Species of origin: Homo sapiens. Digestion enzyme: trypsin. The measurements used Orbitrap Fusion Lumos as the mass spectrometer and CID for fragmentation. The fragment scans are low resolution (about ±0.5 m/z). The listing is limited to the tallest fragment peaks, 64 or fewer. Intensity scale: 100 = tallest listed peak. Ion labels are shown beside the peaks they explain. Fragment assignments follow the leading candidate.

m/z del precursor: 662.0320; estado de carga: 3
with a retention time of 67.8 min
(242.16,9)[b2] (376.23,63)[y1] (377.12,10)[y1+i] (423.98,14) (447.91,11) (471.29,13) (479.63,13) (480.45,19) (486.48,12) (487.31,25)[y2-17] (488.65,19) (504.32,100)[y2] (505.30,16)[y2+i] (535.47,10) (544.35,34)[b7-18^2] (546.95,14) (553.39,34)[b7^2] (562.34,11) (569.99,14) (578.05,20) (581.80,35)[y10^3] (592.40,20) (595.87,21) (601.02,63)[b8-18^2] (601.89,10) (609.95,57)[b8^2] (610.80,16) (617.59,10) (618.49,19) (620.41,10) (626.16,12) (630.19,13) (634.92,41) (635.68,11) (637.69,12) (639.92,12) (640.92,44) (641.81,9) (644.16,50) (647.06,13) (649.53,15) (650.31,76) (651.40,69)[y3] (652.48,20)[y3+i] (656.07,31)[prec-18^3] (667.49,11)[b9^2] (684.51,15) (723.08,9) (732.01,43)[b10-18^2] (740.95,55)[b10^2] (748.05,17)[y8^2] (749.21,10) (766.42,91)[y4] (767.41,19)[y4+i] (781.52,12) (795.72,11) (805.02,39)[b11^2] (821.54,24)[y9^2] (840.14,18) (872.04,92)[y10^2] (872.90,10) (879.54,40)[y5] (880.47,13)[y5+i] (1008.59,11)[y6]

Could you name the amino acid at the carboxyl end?
K, lysine.

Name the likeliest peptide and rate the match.
LQTM[Oxidation]K[TMT6plex]EELDFQK[TMT6plex]
Est. probability: 99%

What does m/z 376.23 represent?
m/z 376.23 represents y1, namely the last residue (K), charge 1+.